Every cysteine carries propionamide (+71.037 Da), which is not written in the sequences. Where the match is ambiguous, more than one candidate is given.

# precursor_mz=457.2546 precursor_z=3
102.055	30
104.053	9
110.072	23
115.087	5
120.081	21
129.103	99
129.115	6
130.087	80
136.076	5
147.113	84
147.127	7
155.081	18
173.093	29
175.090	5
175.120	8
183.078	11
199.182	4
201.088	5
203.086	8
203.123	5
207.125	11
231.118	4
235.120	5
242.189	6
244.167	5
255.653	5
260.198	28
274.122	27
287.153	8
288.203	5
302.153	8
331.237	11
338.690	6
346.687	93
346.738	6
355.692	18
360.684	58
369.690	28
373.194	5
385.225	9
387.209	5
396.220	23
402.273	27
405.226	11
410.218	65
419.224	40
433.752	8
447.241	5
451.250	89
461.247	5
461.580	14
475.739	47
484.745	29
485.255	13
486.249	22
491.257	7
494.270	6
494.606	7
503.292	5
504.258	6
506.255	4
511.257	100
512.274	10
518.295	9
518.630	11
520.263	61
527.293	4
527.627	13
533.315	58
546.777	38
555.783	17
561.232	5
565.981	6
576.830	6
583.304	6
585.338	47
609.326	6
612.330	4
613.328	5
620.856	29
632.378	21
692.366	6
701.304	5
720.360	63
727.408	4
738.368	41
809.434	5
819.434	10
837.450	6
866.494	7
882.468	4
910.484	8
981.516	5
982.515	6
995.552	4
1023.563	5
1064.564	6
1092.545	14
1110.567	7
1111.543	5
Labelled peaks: 147.11 [y1]; 260.20 [y2]; 331.24 [y3]; 402.27 [y4]; 533.32 [y5]; 632.38 [y6]; 385.23 [y7²⁺]; 866.49 [y8]; 433.75 [y8²⁺]; 585.34 [y10²⁺]; 620.86 [y11²⁺]; 201.09 [b2]; 504.26 [b4]; 738.37 [b6]; 369.69 [b6²⁺]; 419.22 [b7²⁺]; 484.75 [b8²⁺]; 520.26 [b9²⁺]; 1110.57 [b10]; 555.78 [b10²⁺]; 612.33 [b11²⁺]; 129.10 [y1-H2O]; 130.09 [y1-NH3]; 242.19 [y2-H2O]; 503.29 [y9-NH3²⁺]; 183.08 [b2-H2O]; 486.25 [b4-H2O]; 583.30 [b5-H2O]; 720.36 [b6-H2O]; 360.68 [b6-H2O²⁺]; 819.43 [b7-H2O]; 410.22 [b7-H2O²⁺]; 475.74 [b8-H2O²⁺]; 511.26 [b9-H2O²⁺]; 1092.55 [b10-H2O]; 546.78 [b10-H2O²⁺]; 102.06 [a1]; 173.09 [a2]; 451.25 [parent-H2O³⁺]; 175.09 [internal MA-CO]; 203.09 [internal MA]; 203.12 [internal VM-CO]; 207.13 [internal PH-CO]; 231.12 [internal VM]; 235.12 [internal PH]; 274.12 [internal MAA]; 302.15 [internal VMA]; 373.19 [internal VMAA]; 387.21 [internal MAAL]; 104.05 [M immonium]; 110.07 [H immonium]; 120.08 [F immonium]; 129.12 [R immonium]
Call: EAFRPHVMAALK
Estimated confidence: 99%
Molecular formula: C62H100N18O15S | Monoisotopic mass: 1368.7336 Da | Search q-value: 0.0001 | Observed mass: 1368.742 Da | Order taken from the database: F3-R4

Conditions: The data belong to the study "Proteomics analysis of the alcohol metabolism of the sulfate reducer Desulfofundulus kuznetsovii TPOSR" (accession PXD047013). The sample was obtained from Desulfofundulus sp. TPOSR. Recorded for this sample: strain: TPOSR (DSM 110707); genome: GCF_011393055.1; material: cells; treatment: lactate (20 mM) as electron donor; time: mid-exponential phase. The digest was prepared with trypsin. The spectra come from Orbitrap Exploris 480, and fragmentation was by HCD.